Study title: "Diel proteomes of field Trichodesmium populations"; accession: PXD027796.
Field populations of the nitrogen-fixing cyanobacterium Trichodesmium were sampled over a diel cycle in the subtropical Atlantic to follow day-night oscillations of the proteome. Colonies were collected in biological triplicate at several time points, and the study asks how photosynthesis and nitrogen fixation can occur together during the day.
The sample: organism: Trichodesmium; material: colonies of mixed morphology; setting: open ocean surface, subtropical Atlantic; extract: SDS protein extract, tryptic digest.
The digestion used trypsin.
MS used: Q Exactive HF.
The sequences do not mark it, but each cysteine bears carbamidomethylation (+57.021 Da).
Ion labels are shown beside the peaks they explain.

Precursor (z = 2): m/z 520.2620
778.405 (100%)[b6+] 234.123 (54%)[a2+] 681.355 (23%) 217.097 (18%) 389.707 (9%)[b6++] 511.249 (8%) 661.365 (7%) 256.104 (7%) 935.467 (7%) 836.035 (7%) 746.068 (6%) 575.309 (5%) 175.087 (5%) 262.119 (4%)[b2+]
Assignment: NFKKMEDK
Chance of being right: 0.35
Precursor neutral mass: 1038.509 Da